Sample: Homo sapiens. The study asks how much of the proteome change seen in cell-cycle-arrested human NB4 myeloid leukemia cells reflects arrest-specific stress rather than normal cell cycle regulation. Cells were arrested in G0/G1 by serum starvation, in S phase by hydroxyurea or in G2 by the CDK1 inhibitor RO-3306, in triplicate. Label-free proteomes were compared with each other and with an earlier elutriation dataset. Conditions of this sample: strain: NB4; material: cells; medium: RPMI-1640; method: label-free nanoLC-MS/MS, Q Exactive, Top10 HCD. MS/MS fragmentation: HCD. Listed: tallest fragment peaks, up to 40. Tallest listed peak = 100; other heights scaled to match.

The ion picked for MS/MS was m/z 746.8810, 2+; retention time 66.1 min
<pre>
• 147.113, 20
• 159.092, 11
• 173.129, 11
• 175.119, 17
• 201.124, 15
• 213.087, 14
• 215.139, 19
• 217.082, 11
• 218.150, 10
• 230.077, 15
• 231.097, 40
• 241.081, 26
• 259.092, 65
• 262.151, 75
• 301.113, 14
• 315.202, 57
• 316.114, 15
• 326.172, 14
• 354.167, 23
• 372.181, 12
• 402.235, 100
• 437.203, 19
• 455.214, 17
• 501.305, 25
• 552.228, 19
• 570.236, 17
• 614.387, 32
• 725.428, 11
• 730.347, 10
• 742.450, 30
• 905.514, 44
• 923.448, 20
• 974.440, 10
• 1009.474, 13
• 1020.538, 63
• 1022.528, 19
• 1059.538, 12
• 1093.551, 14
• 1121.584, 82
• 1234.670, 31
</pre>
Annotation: y1 +K at 147.113 | y2 +A at 218.150 | y3 +P at 315.202 | y4 +S at 402.235 | y5 +V at 501.305 | y6 +L at 614.387 | y7 +Q at 742.450 | y8 +Y at 905.514 | y9 +D at 1020.538 | y10 +T at 1121.584 | y11 +L at 1234.670 | b2 +EE at 259.092 | b3 +L at 372.181 | y2-NH3 at 201.124 | b2-H2O at 241.081 | b3-H2O at 354.167 | b4-H2O at 455.214 | b5-H2O at 570.236 | b8-H2O at 974.440 | a2 at 231.097 | internal-LT at 215.139 | internal-TD at 217.082
Best candidate: EELTDYQLVSPAK (prob. 0.99)
Mods: none
Molecular formula: C66H105N15O24
Theoretical neutral mass: 1491.7457 Da
Share of listed intensity explained: 70%
Cleavages seen: 11 of 12
Measured neutral mass: 1491.747 Da